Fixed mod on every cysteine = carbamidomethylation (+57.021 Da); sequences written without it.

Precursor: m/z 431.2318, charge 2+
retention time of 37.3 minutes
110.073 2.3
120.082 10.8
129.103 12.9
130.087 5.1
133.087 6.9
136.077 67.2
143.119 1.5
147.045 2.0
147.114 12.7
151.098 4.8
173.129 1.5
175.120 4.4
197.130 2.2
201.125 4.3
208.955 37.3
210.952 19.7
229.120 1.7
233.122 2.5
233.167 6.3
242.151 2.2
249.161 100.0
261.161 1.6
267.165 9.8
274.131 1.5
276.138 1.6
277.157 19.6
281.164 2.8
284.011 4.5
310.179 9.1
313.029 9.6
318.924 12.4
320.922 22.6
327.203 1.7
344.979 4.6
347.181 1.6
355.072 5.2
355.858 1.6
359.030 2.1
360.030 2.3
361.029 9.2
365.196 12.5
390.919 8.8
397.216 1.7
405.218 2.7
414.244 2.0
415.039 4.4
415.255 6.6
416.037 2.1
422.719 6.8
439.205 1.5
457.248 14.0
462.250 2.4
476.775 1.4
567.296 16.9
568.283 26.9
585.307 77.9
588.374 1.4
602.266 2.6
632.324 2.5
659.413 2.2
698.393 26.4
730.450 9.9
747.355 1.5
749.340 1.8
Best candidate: YIQFYK 0.98
Molecular formula: C44H60N8O10; Calculated mass: 860.4432 Da; Bond coverage: 5 of 5; Taxon: Homo sapiens; Neutral mass: 860.449 Da; Order not shown by the fragments: none
Fragment assignments:
120.082: Imm-F
129.103: y1-H2O
130.087: y1-NH3
136.077: Imm-Y
147.114: y1
242.151: internal-IQ
249.161: a2
276.138: internal-QF
277.157: b2
310.179: y2
405.218: b3
422.719: prec-NH3++
439.205: internal-QFY
457.248: y3
567.296: y4-H2O
568.283: y4-NH3
585.307: y4
698.393: y5

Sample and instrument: The sample material stems from Homo sapiens. enzyme=trypsin. The technique used to fragment the peptides was HCD.